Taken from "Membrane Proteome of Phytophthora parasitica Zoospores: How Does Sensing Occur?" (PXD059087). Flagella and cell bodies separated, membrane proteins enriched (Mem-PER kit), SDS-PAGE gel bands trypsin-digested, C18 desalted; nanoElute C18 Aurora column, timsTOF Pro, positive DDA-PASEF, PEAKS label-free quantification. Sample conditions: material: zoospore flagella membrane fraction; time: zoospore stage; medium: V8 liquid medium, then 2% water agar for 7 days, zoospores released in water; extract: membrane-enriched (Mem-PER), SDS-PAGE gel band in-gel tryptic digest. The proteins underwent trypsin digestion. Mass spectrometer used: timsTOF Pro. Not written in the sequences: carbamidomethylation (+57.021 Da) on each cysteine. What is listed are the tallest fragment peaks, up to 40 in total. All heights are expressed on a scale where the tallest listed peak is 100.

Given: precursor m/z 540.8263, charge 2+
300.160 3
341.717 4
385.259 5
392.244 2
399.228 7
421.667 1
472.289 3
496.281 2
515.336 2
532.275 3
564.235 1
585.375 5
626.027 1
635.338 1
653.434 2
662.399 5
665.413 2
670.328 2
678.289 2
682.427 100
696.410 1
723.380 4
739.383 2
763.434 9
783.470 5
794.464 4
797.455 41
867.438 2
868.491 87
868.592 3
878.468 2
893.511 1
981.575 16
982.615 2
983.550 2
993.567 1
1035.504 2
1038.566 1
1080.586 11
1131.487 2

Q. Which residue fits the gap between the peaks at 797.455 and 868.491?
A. The peaks are 71.036 apart, matching alanine (A) with residue mass 71.037.

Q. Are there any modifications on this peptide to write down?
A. None to report.

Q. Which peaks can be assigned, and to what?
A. {"y6 2+": 341.717, "y3": 385.259, "b4": 399.228, "y4": 472.289, "b5": 496.281, "y5": 585.375, "y6": 682.427, "y7": 797.455, "y8": 868.491, "y9": 981.575}

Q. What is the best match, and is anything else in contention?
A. VLADPLSPIR
How sure: 99%

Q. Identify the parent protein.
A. Transportin-1 (AM587_10015295, A0A0W8C2P0), residues 102 to 111 (other genes whose proteins hold it: 2).

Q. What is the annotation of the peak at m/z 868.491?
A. m/z: 868.491 | Ion: y8 | Description: the last 8 residues (ADPLSPIR), charge 1+

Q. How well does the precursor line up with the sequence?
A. The theoretical m/z is 540.8242, which gives an error of +3.8 ppm.